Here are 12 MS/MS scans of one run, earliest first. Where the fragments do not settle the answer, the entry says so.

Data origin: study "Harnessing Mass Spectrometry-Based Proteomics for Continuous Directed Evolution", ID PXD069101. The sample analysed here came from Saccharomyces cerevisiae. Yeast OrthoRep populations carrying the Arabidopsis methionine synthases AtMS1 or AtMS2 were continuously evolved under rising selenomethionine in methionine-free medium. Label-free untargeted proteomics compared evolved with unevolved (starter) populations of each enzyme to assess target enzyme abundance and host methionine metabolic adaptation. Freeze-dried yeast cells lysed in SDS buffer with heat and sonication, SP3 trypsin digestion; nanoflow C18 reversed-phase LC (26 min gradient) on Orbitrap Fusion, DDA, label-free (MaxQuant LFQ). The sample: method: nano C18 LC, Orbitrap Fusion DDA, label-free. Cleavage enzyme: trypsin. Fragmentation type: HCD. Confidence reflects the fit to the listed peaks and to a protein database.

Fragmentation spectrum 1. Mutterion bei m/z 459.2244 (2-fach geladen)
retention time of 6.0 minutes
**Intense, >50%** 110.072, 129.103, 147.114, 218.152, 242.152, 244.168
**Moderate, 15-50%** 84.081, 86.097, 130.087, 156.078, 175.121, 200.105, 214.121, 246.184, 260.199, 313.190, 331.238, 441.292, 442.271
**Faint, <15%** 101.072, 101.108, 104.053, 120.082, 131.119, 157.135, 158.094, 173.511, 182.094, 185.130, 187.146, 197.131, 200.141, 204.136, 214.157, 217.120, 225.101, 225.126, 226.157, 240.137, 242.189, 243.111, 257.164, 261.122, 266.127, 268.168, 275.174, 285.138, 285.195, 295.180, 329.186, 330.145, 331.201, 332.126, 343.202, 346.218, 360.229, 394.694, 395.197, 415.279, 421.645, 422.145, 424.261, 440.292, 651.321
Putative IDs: no reliable match
Neutral mass: 916.434 Da

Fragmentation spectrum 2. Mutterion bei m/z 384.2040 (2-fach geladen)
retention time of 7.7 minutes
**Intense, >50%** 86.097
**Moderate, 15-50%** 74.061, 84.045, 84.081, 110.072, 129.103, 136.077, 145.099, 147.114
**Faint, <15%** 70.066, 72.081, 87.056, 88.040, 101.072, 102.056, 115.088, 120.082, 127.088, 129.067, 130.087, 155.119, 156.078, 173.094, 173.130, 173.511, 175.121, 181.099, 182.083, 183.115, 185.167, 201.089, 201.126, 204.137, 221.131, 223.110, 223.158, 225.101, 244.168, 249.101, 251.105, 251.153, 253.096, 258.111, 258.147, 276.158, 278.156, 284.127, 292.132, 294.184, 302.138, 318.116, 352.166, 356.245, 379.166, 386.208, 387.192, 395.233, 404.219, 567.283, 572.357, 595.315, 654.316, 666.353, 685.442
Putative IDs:
  TAAETFK (confidence 75%)
Neutral mass: 766.393 Da
Marked peaks: y1-18 (129.10), a2 (145.10), Imm-K-17 (84.08), y1 (147.11), Imm-E-18 (84.05), a1 (74.06), y1-17 (130.09), b2 (173.09), y2 (294.18), Imm-F (120.08), y5 (595.32), y3 (395.23), Imm-E (102.06), y6 (666.35)

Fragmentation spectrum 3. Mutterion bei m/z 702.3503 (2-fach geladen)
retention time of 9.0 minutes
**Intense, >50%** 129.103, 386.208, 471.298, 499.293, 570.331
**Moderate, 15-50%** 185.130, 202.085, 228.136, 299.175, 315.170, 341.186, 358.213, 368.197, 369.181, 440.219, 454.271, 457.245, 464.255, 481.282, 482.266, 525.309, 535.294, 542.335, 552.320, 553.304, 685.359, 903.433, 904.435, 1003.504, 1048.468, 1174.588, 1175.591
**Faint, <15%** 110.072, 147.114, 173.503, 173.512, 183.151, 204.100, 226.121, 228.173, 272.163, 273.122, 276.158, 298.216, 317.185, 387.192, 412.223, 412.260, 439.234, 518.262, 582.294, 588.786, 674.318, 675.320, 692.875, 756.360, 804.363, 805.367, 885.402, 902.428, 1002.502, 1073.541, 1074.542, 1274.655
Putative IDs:
  INKYESSPSHIE (confidence 80%)
Neutral mass: 1402.686 Da
Marked peaks: b2 (228.14), y9 (1048.47), y10^2 (588.79), y7 (756.36), b8-17 (902.43), y8 (885.40), Imm-H (110.07), y5 (582.29)

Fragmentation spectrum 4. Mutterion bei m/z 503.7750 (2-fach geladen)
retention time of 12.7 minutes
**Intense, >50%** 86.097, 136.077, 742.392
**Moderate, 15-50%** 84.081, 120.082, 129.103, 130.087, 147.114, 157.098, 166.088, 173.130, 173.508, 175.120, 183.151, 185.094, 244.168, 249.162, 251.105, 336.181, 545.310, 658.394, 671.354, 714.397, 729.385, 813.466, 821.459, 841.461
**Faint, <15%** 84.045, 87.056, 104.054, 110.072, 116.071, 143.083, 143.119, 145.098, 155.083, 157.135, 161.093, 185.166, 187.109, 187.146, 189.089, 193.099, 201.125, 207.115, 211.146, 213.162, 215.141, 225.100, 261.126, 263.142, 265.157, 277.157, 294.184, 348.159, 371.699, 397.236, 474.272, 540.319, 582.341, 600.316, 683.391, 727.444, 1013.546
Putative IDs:
  SRPSTAAAVF (confidence 55%)
Neutral mass: 1005.535 Da
Marked peaks: b8 (742.39), Imm-F (120.08), b7 (671.35), y1 (166.09), a8 (714.40), a9 (813.47), b7^2 (336.18), b9 (841.46), b8^2 (371.70), b6 (600.32), y2 (265.16)

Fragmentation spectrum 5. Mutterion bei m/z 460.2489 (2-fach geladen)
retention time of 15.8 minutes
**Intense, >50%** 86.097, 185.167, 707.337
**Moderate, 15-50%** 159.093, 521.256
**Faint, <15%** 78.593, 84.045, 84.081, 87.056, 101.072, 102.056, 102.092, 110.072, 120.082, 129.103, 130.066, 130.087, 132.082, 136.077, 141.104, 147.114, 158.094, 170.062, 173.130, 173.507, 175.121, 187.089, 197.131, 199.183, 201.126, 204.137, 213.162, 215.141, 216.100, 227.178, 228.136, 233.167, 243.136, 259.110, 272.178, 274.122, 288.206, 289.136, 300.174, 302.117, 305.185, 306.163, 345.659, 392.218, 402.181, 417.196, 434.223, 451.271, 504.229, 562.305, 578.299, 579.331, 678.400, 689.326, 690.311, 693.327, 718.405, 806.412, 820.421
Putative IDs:
  VLWSQMR (confidence 99%)
Modifications: none
Elemental formula: C41H66N12O10S
Calculated mass: 918.4746 Da
Cleavages seen: 6 of 6
Neutral mass: 918.483 Da
Order taken from the database: none
Marked peaks: Imm-L/I (86.10), y5 (707.34), a2 (185.17), y4 (521.26), Imm-W (159.09), y1 (175.12), y6 (820.42), b2 (213.16), y5-17^2 (345.66), y3 (434.22), y5-17 (690.31), Imm-Q-17 (84.05), Imm-Q (101.07), y5-18 (689.33), y2-17 (289.14), y1-17 (158.09), y2 (306.16), internal-SQ (216.10), internal-LW-28 (272.18), y4-17 (504.23), internal-WS (274.12), internal-LW (300.17), internal-WSQ (402.18), y3-17 (417.20)

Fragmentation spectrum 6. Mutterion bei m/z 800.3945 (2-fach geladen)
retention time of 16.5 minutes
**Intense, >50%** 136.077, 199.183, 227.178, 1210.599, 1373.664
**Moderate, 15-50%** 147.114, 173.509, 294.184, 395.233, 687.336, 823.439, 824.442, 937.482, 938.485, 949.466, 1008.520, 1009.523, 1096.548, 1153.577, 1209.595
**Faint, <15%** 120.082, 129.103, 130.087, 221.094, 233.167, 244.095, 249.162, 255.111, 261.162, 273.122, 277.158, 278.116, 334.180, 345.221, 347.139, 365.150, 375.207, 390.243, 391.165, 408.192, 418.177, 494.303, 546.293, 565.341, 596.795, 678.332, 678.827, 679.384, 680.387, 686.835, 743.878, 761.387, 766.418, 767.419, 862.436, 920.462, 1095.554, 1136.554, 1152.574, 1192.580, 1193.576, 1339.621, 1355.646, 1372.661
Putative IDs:
  IFNEFSTSQANDVK (confidence 90%)
Modifications: none
Elemental formula: C70H106N18O25
Calculated mass: 1598.7577 Da
Cleavages seen: 8 of 13
Neutral mass: 1598.774 Da
Order taken from the database: I1-F2, S8-Q9, A10-V13
Marked peaks: y10 (1096.55), y1 (147.11), y9 (949.47), a2 (233.17), Imm-F (120.08), y1-18 (129.10), b2 (261.16), y8 (862.44), y12 (1339.62), y1-17 (130.09), b3 (375.21), y7 (761.39), y5 (546.29)

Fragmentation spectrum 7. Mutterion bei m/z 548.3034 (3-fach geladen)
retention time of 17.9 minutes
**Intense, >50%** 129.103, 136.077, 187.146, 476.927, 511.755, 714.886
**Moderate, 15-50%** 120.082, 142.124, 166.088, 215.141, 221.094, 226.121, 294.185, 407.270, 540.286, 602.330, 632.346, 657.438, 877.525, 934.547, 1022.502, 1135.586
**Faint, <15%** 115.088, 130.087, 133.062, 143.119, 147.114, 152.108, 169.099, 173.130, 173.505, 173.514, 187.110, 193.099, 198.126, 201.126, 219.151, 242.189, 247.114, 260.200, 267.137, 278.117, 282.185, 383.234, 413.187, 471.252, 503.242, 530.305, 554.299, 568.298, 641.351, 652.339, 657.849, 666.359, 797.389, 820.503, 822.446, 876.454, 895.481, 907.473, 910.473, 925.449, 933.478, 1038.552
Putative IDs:
  ITPQAERPVEDLKF (confidence 90%)
Modifications: none
Elemental formula: C74H119N19O23
Calculated mass: 1641.8726 Da
Cleavages seen: 6 of 13
Neutral mass: 1641.888 Da
Order taken from the database: I1-T2, A5-D11
Marked peaks: y12^3 (476.93), a2 (187.15), y12^2 (714.89), b2 (215.14), y2 (294.19), Imm-F (120.08), y1 (166.09), y10^2 (602.33), y3 (407.27), y11^2 (666.36), y11-17^2 (657.85)

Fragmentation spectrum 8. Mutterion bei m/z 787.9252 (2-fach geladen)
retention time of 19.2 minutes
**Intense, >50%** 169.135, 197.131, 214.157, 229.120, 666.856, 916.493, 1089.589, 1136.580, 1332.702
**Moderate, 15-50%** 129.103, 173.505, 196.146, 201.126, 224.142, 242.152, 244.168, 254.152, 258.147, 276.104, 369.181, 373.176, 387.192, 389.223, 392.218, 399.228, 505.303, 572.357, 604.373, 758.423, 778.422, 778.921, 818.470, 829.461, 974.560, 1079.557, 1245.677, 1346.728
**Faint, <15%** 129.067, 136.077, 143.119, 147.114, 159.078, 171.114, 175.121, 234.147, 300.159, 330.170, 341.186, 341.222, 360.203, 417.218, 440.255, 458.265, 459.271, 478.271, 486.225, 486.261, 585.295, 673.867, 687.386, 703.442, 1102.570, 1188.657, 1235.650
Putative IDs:
  VETGVDGVDVVIGTSK (confidence 99%)
Modifications: none
Elemental formula: C67H115N17O26
Calculated mass: 1573.8199 Da
Cleavages seen: 13 of 15
Neutral mass: 1573.836 Da
Order taken from the database: V1-E2, G13-T14
Marked peaks: y11 (1089.59), b2 (229.12), y4 (392.22), y8 (818.47), a2 (201.13), y10 (974.56), y5 (505.30), y14 (1346.73), y13 (1245.68), y6 (604.37), precursor-18^2 (778.92), b4-18 (369.18), internal-TGVD (373.18), b4 (387.19), y1-18 (129.10), internal-TGV (258.15), y12 (1188.66), y7 (703.44), y9^2 (459.27), y1 (147.11), a5 (458.27), y2 (234.15), b3 (330.17), b5 (486.26), y14^2 (673.87)

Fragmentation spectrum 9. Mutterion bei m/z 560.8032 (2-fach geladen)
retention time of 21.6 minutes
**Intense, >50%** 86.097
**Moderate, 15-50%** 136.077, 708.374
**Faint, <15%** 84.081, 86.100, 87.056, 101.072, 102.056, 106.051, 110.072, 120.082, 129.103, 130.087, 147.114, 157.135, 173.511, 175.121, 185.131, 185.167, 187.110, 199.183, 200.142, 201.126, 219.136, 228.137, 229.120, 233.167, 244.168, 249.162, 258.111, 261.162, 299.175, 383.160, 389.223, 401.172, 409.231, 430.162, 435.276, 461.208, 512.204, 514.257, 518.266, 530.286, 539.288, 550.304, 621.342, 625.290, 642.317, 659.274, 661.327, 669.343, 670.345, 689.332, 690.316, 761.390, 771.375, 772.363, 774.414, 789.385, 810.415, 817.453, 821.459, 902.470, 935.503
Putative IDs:
  FLQEGDVIIS (confidence 99%)
Modifications: none
Elemental formula: C51H81N11O17
Calculated mass: 1119.5812 Da
Cleavages seen: 7 of 9
Neutral mass: 1119.592 Da
Order taken from the database: F1-L2, G5-D6
Marked peaks: Imm-L/I (86.10), y2 (219.14), b7 (789.39), y2-18 (201.13), b6 (690.32), Imm-F (120.08), y1 (106.05), a2 (233.17), internal-QEGD (430.16), b3 (389.22), b2 (261.16), a7 (761.39), b8 (902.47), Imm-Q (101.07), b7-18 (771.38), internal-QE (258.11), b7-17 (772.36), b4 (518.27), internal-EGDV (401.17), Imm-E (102.06)

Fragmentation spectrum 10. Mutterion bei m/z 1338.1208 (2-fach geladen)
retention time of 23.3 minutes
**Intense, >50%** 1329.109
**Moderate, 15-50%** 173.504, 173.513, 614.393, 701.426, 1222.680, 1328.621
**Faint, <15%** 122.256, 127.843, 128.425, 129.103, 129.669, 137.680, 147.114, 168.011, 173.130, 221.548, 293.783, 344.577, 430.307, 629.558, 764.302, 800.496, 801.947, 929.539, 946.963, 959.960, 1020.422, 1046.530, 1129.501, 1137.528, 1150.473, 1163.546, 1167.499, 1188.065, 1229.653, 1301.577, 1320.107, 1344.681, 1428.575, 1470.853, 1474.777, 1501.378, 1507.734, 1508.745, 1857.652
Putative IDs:
  QGYGNFDTHFYDGQDEVSPSGLLK at M+1 (confidence 99%)
Modifications: none
Elemental formula: C119H168N30O41
Calculated mass: 2673.1983 Da
Cleavages seen: 12 of 23
Neutral mass: 2674.227 Da (M+1 peak)
Order taken from the database: Q1-Y3, G4-D7, T8-H9, G13-D15, P19-S20, G21-L23
Marked peaks: precursor-17^2 (1329.11), y6 (614.39), precursor-18^2 (1328.62), y7 (701.43), y12 (1229.65), y9 (929.54), b12-17 (1428.58), y14 iso1 (1508.75), y17^2 (946.96), y1-18 (129.10), b9 (1020.42), y8 (800.50), y4 (430.31), y1 (147.11), b10-17 (1150.47), y14 (1507.73), y21^2 (1163.55), y13 (1344.68), b10 (1167.50), b7-18 (764.30)

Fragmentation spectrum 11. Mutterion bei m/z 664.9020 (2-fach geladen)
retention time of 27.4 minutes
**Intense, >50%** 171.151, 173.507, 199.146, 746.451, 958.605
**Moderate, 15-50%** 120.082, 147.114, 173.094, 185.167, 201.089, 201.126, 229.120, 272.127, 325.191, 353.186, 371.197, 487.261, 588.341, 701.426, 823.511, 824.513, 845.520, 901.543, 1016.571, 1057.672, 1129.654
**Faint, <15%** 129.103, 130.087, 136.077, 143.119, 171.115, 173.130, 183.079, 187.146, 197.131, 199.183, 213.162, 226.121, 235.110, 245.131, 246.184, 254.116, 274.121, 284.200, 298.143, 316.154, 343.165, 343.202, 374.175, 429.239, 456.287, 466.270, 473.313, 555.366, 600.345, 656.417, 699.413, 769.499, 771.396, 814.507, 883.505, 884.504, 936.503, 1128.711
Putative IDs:
  EAAVIVPFELIK (confidence 99%)
Modifications: none
Elemental formula: C64H105N13O17
Calculated mass: 1327.7751 Da
Cleavages seen: 6 of 11
Neutral mass: 1327.789 Da
Order taken from the database: E1-A2, P7-I11
Marked peaks: y6 (746.45), y8 (958.61), b3 (272.13), y7 (845.52), Imm-F (120.08), b4 (371.20), b4-18 (353.19), b2 (201.09), internal-PFEL (487.26), y1 (147.11), y9 (1057.67), a2 (173.09), y1-18 (129.10), internal-PFE (374.18), b3-18 (254.12), a4 (343.20), internal-PFELI (600.35), y10 (1128.71), b2-18 (183.08), internal-AVI (284.20), y1-17 (130.09), b5-18 (466.27)

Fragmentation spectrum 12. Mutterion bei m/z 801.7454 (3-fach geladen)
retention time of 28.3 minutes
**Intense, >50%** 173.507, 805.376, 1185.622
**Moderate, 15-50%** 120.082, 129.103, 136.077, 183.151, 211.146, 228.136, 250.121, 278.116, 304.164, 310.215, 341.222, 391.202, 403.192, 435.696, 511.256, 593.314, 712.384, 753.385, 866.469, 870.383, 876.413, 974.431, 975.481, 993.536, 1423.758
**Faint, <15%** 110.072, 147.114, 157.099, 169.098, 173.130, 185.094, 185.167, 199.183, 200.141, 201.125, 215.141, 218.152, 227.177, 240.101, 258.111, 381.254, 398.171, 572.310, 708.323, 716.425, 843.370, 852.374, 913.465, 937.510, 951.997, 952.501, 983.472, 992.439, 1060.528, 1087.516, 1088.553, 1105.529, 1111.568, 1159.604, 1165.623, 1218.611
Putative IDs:
  NYINDN[Deamidated]GLSLIPLVAPSTTDER (confidence 85%)
  NYIN[Deamidated]DNGLSLIPLVAPSTTDER (confidence 10%)
The site of the modification is ambiguous.
Modifications: deamidation on N6
Elemental formula: C104H167N27O38
Calculated mass: 2402.1965 Da
Cleavages seen: 10 of 21
Neutral mass: 2402.214 Da
Order taken from the database: N1-Y2, N4-S9, P12-L13, S17-D20, E21-R22
Marked peaks for the leading candidate: y11 (1185.62), y7 (805.38), y8 (876.41), y9 (975.48), y2 (304.16), internal-PLV (310.22), a2 (250.12), y11^2 (593.31), b9-18 (974.43), y7^2 (403.19), Imm-Y (136.08), b2 (278.12), b3 (391.20), internal-PLVA (381.25), b10 (1105.53), y6 (708.32), b9 (992.44), b10-18 (1087.52), b11 (1218.61)